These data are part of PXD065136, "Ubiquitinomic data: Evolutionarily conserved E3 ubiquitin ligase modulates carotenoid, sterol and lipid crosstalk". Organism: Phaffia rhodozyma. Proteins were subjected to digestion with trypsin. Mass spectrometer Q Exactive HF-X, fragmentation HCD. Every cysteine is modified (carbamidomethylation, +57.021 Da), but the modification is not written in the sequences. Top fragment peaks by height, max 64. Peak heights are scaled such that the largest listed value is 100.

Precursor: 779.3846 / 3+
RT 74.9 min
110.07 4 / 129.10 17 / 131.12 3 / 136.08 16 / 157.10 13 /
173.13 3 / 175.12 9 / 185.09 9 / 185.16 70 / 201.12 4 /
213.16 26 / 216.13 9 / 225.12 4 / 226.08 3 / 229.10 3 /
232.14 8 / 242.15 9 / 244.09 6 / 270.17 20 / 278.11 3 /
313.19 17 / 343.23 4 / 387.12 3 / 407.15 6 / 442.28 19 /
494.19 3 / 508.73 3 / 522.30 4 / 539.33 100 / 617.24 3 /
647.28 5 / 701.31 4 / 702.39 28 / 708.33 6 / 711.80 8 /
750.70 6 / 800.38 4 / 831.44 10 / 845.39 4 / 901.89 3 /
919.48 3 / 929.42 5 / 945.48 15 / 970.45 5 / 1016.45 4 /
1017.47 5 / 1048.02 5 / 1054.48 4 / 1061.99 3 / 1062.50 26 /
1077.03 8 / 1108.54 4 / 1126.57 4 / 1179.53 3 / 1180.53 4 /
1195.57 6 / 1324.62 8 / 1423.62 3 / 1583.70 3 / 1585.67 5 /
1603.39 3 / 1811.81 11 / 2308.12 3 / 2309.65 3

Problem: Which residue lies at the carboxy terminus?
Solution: Arginine, R.

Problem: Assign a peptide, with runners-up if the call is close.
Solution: LVPSKPMCVESYNEYPPLGR (prob. 99%)

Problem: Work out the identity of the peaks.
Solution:
m/z 136.08: immonium Y
m/z 157.10: internal PS-CO
m/z 175.12: y1
m/z 185.09: internal PS
m/z 185.16: a2
m/z 213.16: b2
m/z 216.13: internal SK
m/z 226.08: internal NE-H2O
m/z 229.10: internal PM
m/z 232.14: y2
m/z 244.09: internal NE
m/z 270.17: y5²⁺
m/z 278.11: internal YN
m/z 313.19: internal PSK
m/z 407.15: internal YNE
m/z 442.28: y4
m/z 494.19: internal ESYN
m/z 522.30: y5-NH3
m/z 539.33: y5
m/z 617.24: internal PMCVE
m/z 701.31: internal PSKPMC
m/z 702.39: y6
m/z 831.44: y7
m/z 945.48: y8
m/z 970.45: y16²⁺
m/z 1062.50: y18²⁺
m/z 1108.54: y9
m/z 1195.57: y10
m/z 1324.62: y11
m/z 1811.81: y15

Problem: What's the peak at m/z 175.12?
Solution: Assignment for m/z 175.12: y1, i.e. the last residue (R), charge 1+.

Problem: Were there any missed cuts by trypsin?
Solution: Zero missed sites.